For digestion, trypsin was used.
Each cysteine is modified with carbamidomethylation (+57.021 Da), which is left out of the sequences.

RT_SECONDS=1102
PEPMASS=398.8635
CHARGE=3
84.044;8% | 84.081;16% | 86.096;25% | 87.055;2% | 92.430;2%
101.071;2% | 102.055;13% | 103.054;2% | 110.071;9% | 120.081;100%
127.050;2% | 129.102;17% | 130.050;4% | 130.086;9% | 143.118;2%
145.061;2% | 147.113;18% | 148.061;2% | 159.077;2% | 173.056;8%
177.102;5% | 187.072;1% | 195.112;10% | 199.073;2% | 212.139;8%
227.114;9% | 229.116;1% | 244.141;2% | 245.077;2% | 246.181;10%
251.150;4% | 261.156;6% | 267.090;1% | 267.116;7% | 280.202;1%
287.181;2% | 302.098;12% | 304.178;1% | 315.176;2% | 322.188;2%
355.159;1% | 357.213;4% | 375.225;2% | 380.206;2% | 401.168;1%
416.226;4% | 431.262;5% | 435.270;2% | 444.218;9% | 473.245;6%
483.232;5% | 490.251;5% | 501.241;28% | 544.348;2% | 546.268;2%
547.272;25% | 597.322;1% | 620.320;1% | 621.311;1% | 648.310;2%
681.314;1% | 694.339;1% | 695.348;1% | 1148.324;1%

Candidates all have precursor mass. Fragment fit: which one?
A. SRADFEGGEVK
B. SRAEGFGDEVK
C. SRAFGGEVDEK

Option: B; peptide: SRAEGFGDEVK. The matched b and y ions number 5 for A, 11 for B and 4 for C.

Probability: 0.99
Ion assignments: imm(E-H2O) 84.04, imm(K-NH3) 84.08, imm(E) 102.06, imm(F) 120.08, y1-H2O 129.10, y1-NH3 130.09, internal GD-CO 145.06, y1 147.11, internal EG-CO 159.08, internal GD 173.06, internal EG 187.07, b2-NH3 227.11, internal EV 229.12, b2 244.14, internal DE 245.08, y2 246.18, a3 287.18, internal GDE 302.10, b3 315.18, y3-H2O 357.21, y3 375.23, internal GDEV 401.17, a4 416.23, b4 444.22, a5 473.25, b5-H2O 483.23, y4 490.25, b5 501.24, y5 547.27, b6 648.31, y6 694.34